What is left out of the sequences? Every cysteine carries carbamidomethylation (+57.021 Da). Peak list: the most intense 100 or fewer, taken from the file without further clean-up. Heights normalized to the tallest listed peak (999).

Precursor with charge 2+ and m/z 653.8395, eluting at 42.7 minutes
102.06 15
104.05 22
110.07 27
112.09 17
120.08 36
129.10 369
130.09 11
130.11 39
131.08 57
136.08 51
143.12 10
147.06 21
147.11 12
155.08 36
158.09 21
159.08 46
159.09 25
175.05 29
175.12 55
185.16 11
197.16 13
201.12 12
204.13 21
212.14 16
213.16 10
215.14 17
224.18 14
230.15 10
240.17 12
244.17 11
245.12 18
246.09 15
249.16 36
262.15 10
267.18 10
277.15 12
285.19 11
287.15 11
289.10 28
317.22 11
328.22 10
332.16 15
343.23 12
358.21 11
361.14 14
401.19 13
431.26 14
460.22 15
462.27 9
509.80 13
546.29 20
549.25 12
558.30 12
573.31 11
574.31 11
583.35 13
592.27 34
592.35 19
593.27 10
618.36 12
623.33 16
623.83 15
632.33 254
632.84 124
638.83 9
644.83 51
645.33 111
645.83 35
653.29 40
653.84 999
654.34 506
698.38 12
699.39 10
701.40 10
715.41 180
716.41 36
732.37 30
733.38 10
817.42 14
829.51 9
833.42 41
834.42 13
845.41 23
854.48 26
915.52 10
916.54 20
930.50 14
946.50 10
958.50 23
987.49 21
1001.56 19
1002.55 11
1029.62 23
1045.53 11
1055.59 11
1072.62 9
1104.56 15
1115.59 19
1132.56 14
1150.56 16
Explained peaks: y1 175.12 | y2 262.15 | y4 462.27 | y6 618.36 | y7 715.41 | y7^2 358.21 | y9^2 509.80 | b1 175.05 | b2 289.10 | b4 592.27 | b7 845.41 | b8 958.50 | b9 1045.53 | b10 1132.56 | y1-NH3 158.09 | y2-NH3 245.12 | y3-NH3 332.16 | y7-NH3 698.38 | y8-NH3 854.48 | y9-NH3 1001.56 | y10-NH3 1115.59 | y10-NH3^2 558.30 | a1 147.06 | a8 930.50 | a10 1104.56 | p-H2O^2 644.83 | p-NH3^2 645.33 | p^2 653.84 | imm. M 104.05 | imm. R-NH3 112.09 | imm. F 120.08 | b4 isotope 593.27 | p-NH3^2 isotope 645.83 | p^2 isotope 654.34 | y7-NH3 isotope 699.39 | y7 isotope 716.41
First choice: (carb)-MNFRPGVLSSR, probable, 90%
Modifications: carbamylation on the N-terminus; Chemical formula: C55H91N19O16S; Calculated monoisotopic mass: 1305.6612 Da; Matched intensity: 58%; Backbone bonds with an ion: 8 of 10; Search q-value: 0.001; Protein: Inter-alpha-trypsin inhibitor heavy chain H4 (ITIH4, Q14624); Precursor neutral mass: 1305.664 Da; Stretches of unproven order: F3-R4, G6-V7

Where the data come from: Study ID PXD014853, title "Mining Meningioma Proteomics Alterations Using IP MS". Taxonomy: Homo sapiens. Interaction partners of Annexin A2 (ANXA2) were sought in meningioma brain tumor tissue by immunoprecipitation with an ANXA2-specific antibody followed by LC-MS/MS. This belongs to a larger proteomics study of meningioma grades versus non-tumor controls. The sample: material: brain tumor tissue lysate; treatment: immunoprecipitation with anti-ANXA2 antibody; extract: ANXA2 immunoprecipitate, SDS-PAGE separated. The proteins had been digested by trypsin. Instrument: Q Exactive (fragmentation by HCD).